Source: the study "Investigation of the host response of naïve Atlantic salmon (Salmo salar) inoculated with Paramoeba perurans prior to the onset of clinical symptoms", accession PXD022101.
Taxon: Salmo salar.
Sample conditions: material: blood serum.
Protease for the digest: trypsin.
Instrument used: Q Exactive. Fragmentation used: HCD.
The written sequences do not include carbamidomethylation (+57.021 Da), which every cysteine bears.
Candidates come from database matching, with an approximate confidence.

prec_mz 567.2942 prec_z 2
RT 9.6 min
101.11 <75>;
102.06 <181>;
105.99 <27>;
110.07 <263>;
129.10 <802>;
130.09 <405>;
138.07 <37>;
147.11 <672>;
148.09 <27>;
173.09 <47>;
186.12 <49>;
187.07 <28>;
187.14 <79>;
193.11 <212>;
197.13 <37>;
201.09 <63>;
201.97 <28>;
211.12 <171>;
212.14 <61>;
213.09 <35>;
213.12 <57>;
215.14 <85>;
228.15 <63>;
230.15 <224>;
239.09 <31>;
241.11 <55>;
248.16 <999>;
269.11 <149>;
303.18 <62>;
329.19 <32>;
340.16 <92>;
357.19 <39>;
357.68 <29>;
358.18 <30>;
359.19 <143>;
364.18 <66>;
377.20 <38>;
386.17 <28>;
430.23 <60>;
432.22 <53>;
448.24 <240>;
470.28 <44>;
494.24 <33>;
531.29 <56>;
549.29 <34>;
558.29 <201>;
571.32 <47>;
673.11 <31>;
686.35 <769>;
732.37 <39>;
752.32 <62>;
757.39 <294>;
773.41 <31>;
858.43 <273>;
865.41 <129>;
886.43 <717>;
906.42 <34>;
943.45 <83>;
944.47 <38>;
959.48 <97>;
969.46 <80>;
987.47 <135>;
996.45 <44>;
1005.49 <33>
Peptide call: ARELTDAETK
Match confidence: secure, 99%
Modifications: none
Intensity explained: 79%
Backbone bonds with an ion: 8 of 9
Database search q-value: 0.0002
Observed mass: 1132.574 Da
Interpreted peaks:
101.11 → imm K
102.06 → imm E
129.10 → y1-H2O
130.09 → y1-NH3
147.11 → y1
173.09 → int AE-CO
187.07 → int DA
187.14 → int LT-CO
197.13 → int LT-H2O
201.09 → int AE
211.12 → b2-NH3
215.14 → int LT
228.15 → b2
230.15 → y2-H2O
248.16 → y2
329.19 → a3
340.16 → b3-NH3
357.19 → b3
359.19 → y3-H2O
377.20 → y3
430.23 → y4-H2O
448.24 → y4
470.28 → b4
494.24 → b9++
558.29 → precursor-H2O++
571.32 → b5
686.35 → b6
757.39 → b7
858.43 → a8
886.43 → b8
959.48 → a9
969.46 → b9-H2O
987.47 → b9